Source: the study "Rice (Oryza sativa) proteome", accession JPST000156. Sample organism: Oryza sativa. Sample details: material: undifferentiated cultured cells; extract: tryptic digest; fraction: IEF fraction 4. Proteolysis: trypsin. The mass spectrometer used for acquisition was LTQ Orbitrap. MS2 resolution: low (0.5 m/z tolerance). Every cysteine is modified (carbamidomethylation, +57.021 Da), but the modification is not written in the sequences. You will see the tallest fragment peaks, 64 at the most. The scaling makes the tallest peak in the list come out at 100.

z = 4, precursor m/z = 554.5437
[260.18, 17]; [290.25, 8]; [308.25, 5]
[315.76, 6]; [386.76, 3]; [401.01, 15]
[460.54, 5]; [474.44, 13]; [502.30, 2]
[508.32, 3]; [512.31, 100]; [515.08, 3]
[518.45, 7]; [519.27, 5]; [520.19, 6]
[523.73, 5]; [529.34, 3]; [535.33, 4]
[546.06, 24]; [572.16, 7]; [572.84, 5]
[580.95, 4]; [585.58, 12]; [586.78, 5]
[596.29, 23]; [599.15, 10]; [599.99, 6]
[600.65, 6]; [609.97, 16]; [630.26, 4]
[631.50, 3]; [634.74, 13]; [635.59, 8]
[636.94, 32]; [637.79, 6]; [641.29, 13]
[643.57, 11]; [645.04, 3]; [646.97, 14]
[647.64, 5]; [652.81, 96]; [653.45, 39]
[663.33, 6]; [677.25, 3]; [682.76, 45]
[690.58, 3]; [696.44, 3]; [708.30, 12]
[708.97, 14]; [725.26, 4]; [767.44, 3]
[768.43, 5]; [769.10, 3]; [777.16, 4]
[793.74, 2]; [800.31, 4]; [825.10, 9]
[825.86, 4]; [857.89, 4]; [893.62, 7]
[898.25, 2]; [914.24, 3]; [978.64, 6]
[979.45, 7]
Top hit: GLHLLEHFVNQCHQLEIK (near certain)
PTMs: only the fixed ones; Calculated mass: 2214.1368 Da; Matched intensity: 44%; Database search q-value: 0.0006; Neutral mass: 2214.146 Da; Order not fixed by the main ion series: G1-L2, L5-E6, I17-K18
Peak annotations: 652.81 -> b16+++, 682.76 -> y16+++, 636.94 -> y15+++, 260.18 -> y2, 609.97 -> b15+++, 401.01 -> b7++, 474.44 -> b8++, 634.74 -> y10++, 585.58 -> y9++, 708.30 -> y11++, 599.15 -> y14+++, 978.64 -> b16++, 663.33 -> b6, 308.25 -> b3, 630.26 -> y5, 580.95 -> b10++, 800.31 -> b7, 645.04 -> b11++, 767.44 -> y6, 502.30 -> y4